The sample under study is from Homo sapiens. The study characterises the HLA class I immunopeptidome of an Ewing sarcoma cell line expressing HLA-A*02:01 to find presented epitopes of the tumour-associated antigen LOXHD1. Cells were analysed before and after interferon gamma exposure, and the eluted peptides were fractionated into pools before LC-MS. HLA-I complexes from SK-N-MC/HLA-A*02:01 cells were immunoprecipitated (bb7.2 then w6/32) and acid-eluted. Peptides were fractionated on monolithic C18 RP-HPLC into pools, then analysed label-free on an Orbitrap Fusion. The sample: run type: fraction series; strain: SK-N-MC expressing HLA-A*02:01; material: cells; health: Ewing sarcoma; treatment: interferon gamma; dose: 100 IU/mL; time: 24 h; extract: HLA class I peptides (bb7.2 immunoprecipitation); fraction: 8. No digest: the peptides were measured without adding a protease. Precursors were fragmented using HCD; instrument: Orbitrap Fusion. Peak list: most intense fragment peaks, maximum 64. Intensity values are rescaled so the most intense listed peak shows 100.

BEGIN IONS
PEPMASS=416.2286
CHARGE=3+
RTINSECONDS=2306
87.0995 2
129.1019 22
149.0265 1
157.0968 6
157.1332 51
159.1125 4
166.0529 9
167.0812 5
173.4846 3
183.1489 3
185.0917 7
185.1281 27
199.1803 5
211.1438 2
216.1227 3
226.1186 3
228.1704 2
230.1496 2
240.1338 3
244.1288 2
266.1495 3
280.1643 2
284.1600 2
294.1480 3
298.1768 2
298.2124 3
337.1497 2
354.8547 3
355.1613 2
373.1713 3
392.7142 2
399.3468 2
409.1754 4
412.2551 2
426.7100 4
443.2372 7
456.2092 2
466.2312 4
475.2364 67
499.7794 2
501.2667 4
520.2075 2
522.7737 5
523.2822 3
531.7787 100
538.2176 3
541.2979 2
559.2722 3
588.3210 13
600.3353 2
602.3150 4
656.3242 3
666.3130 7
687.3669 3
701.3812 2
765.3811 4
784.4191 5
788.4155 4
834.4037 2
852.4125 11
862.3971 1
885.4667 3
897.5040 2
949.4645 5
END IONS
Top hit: ALLPSVKEDKM[Oxidation] 0.99
Modifications: oxidation on M11
Calculated mass: 1245.6639 Da
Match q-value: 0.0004
Source protein: Exostosin-like 2 (EXTL2, Q9UBQ6)
Organism: Homo sapiens
Residues whose order the peaks leave open: none
Matched peaks:
  166.0529 y1
  294.1480 y2
  409.1754 y3
  538.2176 y4
  666.3130 y5
  765.3811 y6
  852.4125 y7
  426.7100 y7^2
  949.4645 y8
  475.2364 y8^2
  531.7787 y9^2
  354.8547 y9^3
  588.3210 y10^2
  185.1281 b2
  298.2124 b3
  230.1496 y2-CH4SO
  520.2075 y4-H2O
  602.3150 y5-CH4SO
  701.3812 y6-CH4SO
  788.4155 y7-CH4SO
  834.4037 y7-H2O
  885.4667 y8-CH4SO
  443.2372 y8-CH4SO^2
  466.2312 y8-H2O^2
  499.7794 y9-CH4SO^2
  522.7737 y9-H2O^2
  157.1332 a2
  157.0968 int PS-CO
  167.0812 int PS-H2O
  183.1489 int LP-CO
  185.0917 int PS
  211.1438 int LP
  228.1704 int VK
  244.1288 int DK
  266.1495 int PSV-H2O
  280.1643 int LPS-H2O
  284.1600 int PSV
  298.1768 int LPS
  355.1613 int KED-H2O
  373.1713 int KED
  412.2551 int PSVK
  501.2667 int KEDK
  541.2979 int PSVKE
  656.3242 int PSVKED